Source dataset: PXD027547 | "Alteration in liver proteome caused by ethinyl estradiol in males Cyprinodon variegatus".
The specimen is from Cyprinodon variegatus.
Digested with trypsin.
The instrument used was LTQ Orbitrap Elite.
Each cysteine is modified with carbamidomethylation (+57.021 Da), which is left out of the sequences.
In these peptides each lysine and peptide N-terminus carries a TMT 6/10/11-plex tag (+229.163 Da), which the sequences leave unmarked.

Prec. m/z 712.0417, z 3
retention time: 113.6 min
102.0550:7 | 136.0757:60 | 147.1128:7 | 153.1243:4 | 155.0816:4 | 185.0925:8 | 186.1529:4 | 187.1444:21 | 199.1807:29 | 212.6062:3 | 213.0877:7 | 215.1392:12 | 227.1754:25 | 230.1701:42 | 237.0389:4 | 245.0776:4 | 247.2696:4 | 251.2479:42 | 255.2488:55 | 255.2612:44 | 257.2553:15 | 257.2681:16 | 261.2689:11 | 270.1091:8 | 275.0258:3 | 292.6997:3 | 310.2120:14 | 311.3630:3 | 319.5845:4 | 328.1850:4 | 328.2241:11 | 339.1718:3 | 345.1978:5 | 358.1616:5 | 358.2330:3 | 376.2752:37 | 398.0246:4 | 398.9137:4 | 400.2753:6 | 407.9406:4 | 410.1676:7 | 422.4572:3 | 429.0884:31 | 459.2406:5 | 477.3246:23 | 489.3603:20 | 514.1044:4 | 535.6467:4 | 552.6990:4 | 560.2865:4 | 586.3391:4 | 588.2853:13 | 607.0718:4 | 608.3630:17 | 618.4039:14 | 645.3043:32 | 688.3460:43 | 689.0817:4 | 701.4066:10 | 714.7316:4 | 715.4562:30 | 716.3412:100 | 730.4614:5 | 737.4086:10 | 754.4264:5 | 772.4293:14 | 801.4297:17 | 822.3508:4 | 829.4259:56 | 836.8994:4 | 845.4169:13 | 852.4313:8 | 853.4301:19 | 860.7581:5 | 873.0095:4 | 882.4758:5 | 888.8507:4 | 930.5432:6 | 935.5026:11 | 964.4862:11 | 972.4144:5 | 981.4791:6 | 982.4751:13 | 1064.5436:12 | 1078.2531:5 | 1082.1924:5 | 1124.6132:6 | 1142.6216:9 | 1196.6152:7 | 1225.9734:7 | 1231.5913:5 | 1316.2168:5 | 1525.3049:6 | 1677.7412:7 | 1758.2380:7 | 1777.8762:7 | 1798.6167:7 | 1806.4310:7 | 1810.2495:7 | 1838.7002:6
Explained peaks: 716.3412 is b5, 136.0757 is imm Y, 829.4259 is b6, 688.3460 is a5, 230.1701 is tag ion, 376.2752 is y1, 645.3043 is b4, 715.4562 is y4, 489.3603 is y2, 801.4297 is a6, 618.4039 is y3, 588.2853 is b3, 1142.6216 is y9, 270.1091 is int(PDG), 102.0550 is imm E, 1124.6132 is y9-H2O, 930.5432 is y7, 345.1978 is b1, 459.2406 is b2, 560.2865 is a3, 358.2330 is y4 2+
Interpretation: DNEGALYPDGTGPELK (99%)
PTMs: only the fixed ones; Chemical formula: C88[13C]8H150N20[15N]2O32; Explained intensity: 41%; Backbone bonds with an ion: 12 of 15; Source protein: ferroxidase (A0A3Q2CWC1); Location: 131-146; Species: Cyprinodon variegatus; Stretches of unproven order: P8-D9, G10-G12